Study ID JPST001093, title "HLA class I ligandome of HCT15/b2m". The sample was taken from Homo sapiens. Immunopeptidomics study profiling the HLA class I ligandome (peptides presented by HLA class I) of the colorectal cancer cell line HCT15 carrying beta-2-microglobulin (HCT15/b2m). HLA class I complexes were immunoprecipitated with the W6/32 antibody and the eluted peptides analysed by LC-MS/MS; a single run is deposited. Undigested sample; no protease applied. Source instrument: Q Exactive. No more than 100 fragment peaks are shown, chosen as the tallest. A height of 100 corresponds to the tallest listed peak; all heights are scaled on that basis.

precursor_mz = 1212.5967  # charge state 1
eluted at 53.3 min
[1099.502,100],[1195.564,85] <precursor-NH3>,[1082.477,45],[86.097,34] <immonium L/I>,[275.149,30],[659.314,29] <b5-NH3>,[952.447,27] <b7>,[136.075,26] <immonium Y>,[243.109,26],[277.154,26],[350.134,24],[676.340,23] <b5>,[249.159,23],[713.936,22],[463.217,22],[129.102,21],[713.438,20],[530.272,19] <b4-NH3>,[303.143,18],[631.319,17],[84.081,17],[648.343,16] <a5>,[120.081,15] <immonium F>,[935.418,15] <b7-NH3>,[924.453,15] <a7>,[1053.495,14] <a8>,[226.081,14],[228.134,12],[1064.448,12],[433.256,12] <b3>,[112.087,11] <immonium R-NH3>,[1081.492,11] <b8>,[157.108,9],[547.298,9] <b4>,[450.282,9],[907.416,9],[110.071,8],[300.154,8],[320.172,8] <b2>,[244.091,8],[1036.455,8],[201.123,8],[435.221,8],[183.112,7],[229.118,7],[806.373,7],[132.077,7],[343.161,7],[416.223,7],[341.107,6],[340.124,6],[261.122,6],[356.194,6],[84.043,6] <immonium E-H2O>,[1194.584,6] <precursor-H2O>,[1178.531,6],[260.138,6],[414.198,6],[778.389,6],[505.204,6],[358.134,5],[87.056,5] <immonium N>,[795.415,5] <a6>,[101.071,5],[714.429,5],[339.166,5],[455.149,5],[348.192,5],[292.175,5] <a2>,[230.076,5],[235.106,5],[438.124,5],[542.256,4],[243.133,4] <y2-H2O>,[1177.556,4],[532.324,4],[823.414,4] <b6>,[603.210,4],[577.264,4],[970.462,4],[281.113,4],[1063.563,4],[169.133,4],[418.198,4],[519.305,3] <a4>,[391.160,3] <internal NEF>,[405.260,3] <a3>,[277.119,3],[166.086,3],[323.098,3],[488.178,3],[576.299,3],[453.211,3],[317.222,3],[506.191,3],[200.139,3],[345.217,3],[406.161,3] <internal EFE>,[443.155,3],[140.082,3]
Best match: RYLNEFEEL, 90%
Modified residues: none
Monoisotopic mass: 1211.5823 Da
Error: +5.9 ppm
Bonds covered: 7 of 8
Measured neutral mass: 1211.589 Da
Residues whose order the peaks leave open: R1-Y2